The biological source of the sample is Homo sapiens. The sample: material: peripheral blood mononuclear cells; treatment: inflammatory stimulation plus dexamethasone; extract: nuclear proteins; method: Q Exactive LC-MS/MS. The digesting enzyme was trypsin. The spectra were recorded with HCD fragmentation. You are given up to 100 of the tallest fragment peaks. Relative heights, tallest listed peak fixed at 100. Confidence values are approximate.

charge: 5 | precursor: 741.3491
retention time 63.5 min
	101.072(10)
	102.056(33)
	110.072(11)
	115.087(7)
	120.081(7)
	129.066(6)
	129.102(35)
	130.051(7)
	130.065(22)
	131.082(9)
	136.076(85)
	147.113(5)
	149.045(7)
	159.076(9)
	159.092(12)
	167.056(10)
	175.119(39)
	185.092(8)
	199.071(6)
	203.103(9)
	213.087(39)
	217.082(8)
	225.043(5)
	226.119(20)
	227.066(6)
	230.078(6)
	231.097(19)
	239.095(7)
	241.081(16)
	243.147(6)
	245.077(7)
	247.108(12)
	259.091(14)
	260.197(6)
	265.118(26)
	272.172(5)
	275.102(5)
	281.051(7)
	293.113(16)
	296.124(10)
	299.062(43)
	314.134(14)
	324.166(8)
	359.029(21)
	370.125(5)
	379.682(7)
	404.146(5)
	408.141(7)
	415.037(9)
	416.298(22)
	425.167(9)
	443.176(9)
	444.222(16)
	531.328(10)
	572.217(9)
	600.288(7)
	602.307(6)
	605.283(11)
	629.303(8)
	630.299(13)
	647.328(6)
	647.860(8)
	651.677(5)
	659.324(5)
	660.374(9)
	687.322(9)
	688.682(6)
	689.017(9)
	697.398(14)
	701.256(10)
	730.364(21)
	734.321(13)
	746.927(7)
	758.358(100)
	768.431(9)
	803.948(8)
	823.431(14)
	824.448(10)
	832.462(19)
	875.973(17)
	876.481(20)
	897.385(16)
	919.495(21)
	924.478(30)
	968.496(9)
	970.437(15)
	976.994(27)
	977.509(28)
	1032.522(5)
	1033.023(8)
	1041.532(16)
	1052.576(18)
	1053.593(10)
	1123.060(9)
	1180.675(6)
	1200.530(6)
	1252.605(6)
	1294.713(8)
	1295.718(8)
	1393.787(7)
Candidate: ASERWQPDTEEEYEDSSGNVVNKKTYEDLKR
Confidence: confident
PTMs: none; Calculated monoisotopic mass: 3701.7081 Da; Mass error: +0.3 ppm; Explained intensity: 69%; Protein match: Splicing factor 3A subunit 3 (SF3A3, Q12874); Neutral mass: 3701.709 Da; Residues the ladder does not order: A1-S2, E3-R4, P7-D8, T9-E10, L29-K30
Explained peaks: 175.119: y1; 416.298: y3; 531.328: y4; 660.374: y5; 823.431: y6; 924.478: y7; 1052.576: y8; 1180.675: y9; 1294.713: y10; 647.860: y10(2+); 1393.787: y11; 697.398: y11(2+); 746.927: y12(2+); 803.948: y13(2+); 832.462: y14(2+); 875.973: y15(2+); 919.495: y16(2+); 651.677: y17(3+); 1041.532: y18(2+); 1123.060: y19(2+); 159.076: b2; 444.222: b4; 630.299: b5; 758.358: b6; 379.682: b6(2+); 970.437: b8; 1200.530: b10; 968.496: y17-NH3(2+); 1032.522: y18-H2O(2+); 1033.023: y18-NH3(2+); 131.082: a2; 602.307: a5; 730.364: a6; 185.092: int. PD-CO; 199.071: int. SE-H2O; 203.103: int. TE-CO; 213.087: int. PD; 217.082: int. SE; 226.119: int. QP; 227.066: int. ED-H2O; 231.097: int. TE; 241.081: int. EE-H2O; 243.147: int. NK; 245.077: int. ED; 247.108: int. TY-H2O; 259.091: int. EE; 265.118: int. TY; 275.102: int. EY-H2O; 293.113: int. EY; 296.124: int. PDT-H2O; 314.134: int. PDT; 408.141: int. YED; 443.176: int. PDTE; 572.217: int. PDTEE; 600.288: int. ERWQ; 101.072: Imm-Q; 102.056: Imm-E; 136.076: Imm-Y; 159.092: Imm-W; 876.481: y15(2+) isotope; 1295.718: y10 isotope